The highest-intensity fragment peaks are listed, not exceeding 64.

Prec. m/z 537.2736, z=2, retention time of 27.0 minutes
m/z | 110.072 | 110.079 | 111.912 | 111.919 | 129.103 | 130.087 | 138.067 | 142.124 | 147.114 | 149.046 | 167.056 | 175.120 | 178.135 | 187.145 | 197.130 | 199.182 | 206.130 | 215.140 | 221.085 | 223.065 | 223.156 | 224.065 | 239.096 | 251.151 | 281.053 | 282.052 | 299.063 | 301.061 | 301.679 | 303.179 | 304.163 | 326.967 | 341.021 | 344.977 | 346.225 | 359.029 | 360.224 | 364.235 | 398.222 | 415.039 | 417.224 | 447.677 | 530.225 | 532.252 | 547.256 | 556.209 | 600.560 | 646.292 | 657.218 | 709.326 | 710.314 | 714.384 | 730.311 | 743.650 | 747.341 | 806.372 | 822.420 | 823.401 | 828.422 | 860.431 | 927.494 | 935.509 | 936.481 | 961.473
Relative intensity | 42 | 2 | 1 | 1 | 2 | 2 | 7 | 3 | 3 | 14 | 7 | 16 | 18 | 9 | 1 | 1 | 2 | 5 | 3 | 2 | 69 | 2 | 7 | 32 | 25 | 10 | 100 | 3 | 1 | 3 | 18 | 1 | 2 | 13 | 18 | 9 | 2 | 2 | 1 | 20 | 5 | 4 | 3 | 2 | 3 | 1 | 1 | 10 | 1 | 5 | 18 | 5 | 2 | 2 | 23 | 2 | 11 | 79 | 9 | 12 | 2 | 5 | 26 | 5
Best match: HILYNEQ(deam)R
P(correct): 85%
Competing matches: HILYN(deam)EQR 10%
Calculated mass: 1072.5302 Da | Precursor error: +2.3 ppm | Matched intensity: 46% | Backbone bonds with an ion: 6 of 7 | Observed mass: 1072.533 Da
Marked peaks under the best match: 175.12 y1; 304.16 y2; 547.26 y4; 710.31 y5; 823.40 y6; 936.48 y7; 251.15 b2; 364.24 b3; 530.23 y4-NH3; 806.37 y6-NH3; 346.23 b3-H2O; 223.16 a2; 110.07 H immonium

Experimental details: Sample species: Homo sapiens. Proteins were digested with trypsin. MS2 fragmentation method: HCD.